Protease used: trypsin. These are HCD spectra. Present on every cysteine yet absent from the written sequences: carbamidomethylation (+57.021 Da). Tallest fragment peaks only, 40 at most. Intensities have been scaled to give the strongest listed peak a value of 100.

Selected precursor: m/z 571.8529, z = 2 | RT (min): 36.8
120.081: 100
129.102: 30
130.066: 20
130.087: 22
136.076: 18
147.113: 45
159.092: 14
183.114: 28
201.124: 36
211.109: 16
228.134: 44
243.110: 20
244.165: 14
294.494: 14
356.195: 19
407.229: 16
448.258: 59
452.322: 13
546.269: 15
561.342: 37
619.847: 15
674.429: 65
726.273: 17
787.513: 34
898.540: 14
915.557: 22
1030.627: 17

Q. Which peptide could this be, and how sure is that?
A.
1) LNQILIGMLK (0.99)

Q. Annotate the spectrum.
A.
- 129.102: y1-H2O
- 130.087: y1-NH3
- 147.113: y1
- 211.109: b2-NH3
- 228.134: b2
- 243.110: internal-NQ
- 356.195: b3
- 448.258: y4
- 561.342: y5
- 674.429: y6
- 787.513: y7
- 898.540: y8-NH3

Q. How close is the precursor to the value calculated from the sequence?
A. The deviation from the calculated m/z of 571.8519 is +1.7 ppm.

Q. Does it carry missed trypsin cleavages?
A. Missed cleavages: none.

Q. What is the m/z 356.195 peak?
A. The peak at m/z 356.195 is the ion b3, which here means the first 3 residues (LNQ), charge 1+.

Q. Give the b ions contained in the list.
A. b2 and b3.